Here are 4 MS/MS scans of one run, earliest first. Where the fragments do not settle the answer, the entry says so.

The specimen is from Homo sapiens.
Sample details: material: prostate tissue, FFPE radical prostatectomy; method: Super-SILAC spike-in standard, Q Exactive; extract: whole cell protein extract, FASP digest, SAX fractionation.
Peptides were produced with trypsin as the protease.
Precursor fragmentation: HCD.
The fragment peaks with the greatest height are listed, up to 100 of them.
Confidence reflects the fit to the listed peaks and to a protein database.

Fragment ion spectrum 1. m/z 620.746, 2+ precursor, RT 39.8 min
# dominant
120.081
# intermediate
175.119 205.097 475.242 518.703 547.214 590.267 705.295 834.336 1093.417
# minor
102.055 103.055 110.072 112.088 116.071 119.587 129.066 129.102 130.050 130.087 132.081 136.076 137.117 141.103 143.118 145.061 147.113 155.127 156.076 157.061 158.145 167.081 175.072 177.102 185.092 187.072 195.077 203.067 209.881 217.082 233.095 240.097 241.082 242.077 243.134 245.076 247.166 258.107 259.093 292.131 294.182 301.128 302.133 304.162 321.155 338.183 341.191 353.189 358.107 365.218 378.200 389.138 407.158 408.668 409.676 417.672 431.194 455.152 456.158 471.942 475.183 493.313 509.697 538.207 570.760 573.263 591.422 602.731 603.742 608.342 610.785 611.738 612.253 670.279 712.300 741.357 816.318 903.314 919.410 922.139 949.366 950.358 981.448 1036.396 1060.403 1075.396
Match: FGSDEDDHYR [almost certain]
Molecular formula: C52H69N15O21; Calculated monoisotopic mass: 1239.4792 Da; Measured neutral mass: 1239.477 Da
Interpreted peaks: 175.12 is y_1 | 338.18 is y_2 | 475.24 is y_3 | 590.27 is y_4 | 705.30 is y_5 | 834.34 is y_6 | 417.67 is y_6 2+ | 949.37 is y_7 | 475.18 is y_7 2+ | 1036.40 is y_8 | 518.70 is y_8 2+ | 1093.42 is y_9 | 547.21 is y_9 2+ | 205.10 is b_2 | 292.13 is b_3 | 407.16 is b_4 | 903.31 is b_8 | 321.16 is y_2-NH3 | 408.67 is y_6-H2O 2+ | 509.70 is y_8-H2O 2+ | 538.21 is y_9-H2O 2+ | 177.10 is a_2 | 611.74 is p-H2O 2+ | 145.06 is int GS | 175.07 is int SD-CO | 203.07 is int SD | 217.08 is int DE-CO | 245.08 is int DE | 301.13 is int HY | 102.06 is imm. E | 110.07 is imm. H | 112.09 is imm. R-NH3 | 120.08 is imm. F | 136.08 is imm. Y

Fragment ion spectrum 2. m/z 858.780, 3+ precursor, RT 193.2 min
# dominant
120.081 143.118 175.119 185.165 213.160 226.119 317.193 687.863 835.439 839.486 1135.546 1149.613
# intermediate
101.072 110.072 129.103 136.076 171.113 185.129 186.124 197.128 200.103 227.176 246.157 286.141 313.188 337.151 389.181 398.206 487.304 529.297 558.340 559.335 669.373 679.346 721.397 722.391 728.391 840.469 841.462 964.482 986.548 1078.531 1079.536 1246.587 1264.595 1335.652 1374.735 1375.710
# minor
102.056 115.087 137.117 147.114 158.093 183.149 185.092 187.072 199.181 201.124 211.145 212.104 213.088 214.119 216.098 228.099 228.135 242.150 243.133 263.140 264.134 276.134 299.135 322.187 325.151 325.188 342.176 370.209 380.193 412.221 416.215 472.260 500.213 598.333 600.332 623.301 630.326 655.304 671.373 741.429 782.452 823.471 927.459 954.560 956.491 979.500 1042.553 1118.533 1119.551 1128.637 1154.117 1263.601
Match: AVSSAIAQLLGEVAQGNENYAGIAAR as its M+1 isotope [more likely than not]; or AVSSAIAQLLGEVAQ[Deamidated]GNENYAGIAAR [less likely]
Measured neutral mass: 2573.318 Da (M+1 peak)
Interpreted peaks under the best match: 175.12 is y_1 | 246.16 is y_2 | 317.19 is y_3 | 487.30 is y_5 | 558.34 is y_6 | 721.40 is y_7 | 835.44 is y_8 | 964.48 is y_9 | 1078.53 is y_10 | 1135.55 is y_11 | 1263.60 is y_12 | 171.11 is b_2 | 416.22 is b_5 | 529.30 is b_6 | 600.33 is b_7 | 728.39 is b_8 | 841.46 is b_9 | 954.56 is b_10 | 158.09 is y_1-NH3 | 1118.53 is y_11-NH3 | 1246.59 is y_12-NH3 | 623.30 is y_12-H2O 2+ | 1149.61 is y_23-H2O 2+ | 398.21 is b_5-H2O | 823.47 is b_9-H2O | 143.12 is a_2 | 242.15 is int AGI | 286.14 is int GEV | 313.19 is int IAQ | 101.07 is imm. Q | 102.06 is imm. E | 136.08 is imm. Y | 1079.54 is y_10 isotope | 1264.60 is y_12 isotope

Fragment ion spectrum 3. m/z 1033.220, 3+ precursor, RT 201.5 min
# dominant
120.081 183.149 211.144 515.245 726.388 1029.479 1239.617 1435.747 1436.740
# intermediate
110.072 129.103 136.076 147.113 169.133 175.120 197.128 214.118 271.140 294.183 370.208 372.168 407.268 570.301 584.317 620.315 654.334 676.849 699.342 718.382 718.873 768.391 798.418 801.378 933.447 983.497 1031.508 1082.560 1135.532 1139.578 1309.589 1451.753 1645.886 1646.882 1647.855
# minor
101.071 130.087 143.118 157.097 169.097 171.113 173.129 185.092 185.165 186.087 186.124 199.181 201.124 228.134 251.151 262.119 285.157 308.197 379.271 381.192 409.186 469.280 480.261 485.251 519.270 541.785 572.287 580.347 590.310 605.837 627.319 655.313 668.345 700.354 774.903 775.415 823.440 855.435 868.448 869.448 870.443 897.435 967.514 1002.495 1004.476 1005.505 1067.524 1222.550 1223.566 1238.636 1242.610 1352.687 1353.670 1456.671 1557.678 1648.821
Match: YAHLVDVGQVGVNVPIPVPLPMFSFTGSR as its M+1 isotope [highly likely]
Molecular formula: C144H222N36O38S; Calculated monoisotopic mass: 3095.6266 Da; Measured neutral mass: 3096.638 Da (M+1 peak)
Interpreted peaks: 175.12 is y_1 | 801.38 is y_7 | 1029.48 is y_9 | 515.25 is y_9 2+ | 1239.62 is y_11 | 620.32 is y_11 2+ | 1435.75 is y_13 | 718.38 is y_13 2+ | 1645.89 is y_15 | 823.44 is y_15 2+ | 372.17 is b_3 | 485.25 is b_4 | 584.32 is b_5 | 699.34 is b_6 | 798.42 is b_7 | 855.44 is b_8 | 983.50 is b_9 | 1082.56 is b_10 | 541.79 is b_10 2+ | 1139.58 is b_11 | 570.30 is b_11 2+ | 1238.64 is b_12 | 1352.69 is b_13 | 676.85 is b_13 2+ | 1451.75 is b_14 | 726.39 is b_14 2+ | 774.90 is b_15 2+ | 668.35 is b_13-NH3 2+ | 129.10 is int VG-CO | 157.10 is int VG | 169.13 is int VP-CO | 183.15 is int PI-CO | 186.09 is int GQ | 186.12 is int VN-CO | 197.13 is int VP | 211.14 is int PI | 214.12 is int VN | 228.13 is int QV | 251.15 is int HL | 271.14 is int GVN | 285.16 is int VGQ | 294.18 is int PVP | 308.20 is int PIP | 370.21 is int VGVN | 407.27 is int VPIP | 101.07 is imm. Q | 110.07 is imm. H | 120.08 is imm. F | 136.08 is imm. Y | 1436.74 is y_13 isotope | 1646.88 is y_15 isotope

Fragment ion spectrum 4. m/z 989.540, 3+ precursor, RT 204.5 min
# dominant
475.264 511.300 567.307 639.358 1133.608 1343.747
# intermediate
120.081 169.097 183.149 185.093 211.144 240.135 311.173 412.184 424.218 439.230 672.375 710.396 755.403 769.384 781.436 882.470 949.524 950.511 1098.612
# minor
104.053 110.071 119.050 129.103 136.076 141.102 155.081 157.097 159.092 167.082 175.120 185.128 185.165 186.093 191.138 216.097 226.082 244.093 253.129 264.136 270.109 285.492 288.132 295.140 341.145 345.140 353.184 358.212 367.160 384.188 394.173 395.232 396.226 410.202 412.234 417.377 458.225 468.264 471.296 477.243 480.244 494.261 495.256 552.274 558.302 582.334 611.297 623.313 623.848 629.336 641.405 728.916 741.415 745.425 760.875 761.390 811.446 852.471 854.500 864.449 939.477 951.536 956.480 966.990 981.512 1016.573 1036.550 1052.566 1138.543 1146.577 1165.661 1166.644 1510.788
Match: GPDAAPFLLGLLTNELPLPSPAAAGAPPAAR as its M+1 isotope [about even]; or GPDAAPFLLGLLTN[Deamidated]ELPLPSPAAAGAPPAAR [about even]
Measured neutral mass: 2965.598 Da (M+1 peak)
Interpreted peaks under the best match: 175.12 is y_1 | 511.30 is y_5 | 582.33 is y_6 | 639.36 is y_7 | 710.40 is y_8 | 781.44 is y_9 | 852.47 is y_10 | 949.52 is y_11 | 475.26 is y_11 2+ | 1036.55 is y_12 | 1133.61 is y_13 | 567.31 is y_13 2+ | 623.85 is y_14 2+ | 1343.75 is y_15 | 672.38 is y_15 2+ | 728.92 is y_16 2+ | 155.08 is b_2 | 270.11 is b_3 | 341.15 is b_4 | 412.18 is b_5 | 769.38 is b_8 | 882.47 is b_9 | 1052.57 is b_11 | 1165.66 is b_12 | 558.30 is y_13-H2O 2+ | 394.17 is b_5-H2O | 864.45 is b_9-H2O | 384.19 is a_5 | 141.10 is int AP-CO | 157.10 is int PS-CO | 167.08 is int PS-H2O | 169.10 is int AP | 183.15 is int LP-CO | 185.09 is int PS | 211.14 is int LP | 216.10 is int TN | 226.08 is int NE-H2O | 240.14 is int AAP | 244.09 is int NE | 311.17 is int PAAA | 345.14 is int TNE | 353.18 is int PSPA | 358.21 is int PFL | 395.23 is int PLPS | 424.22 is int PSPAA | 439.23 is int PAAAGA | 458.23 is int LTNE | 471.30 is int PFLL | 495.26 is int PSPAAA | 641.41 is int PFLLGL | 120.08 is imm. F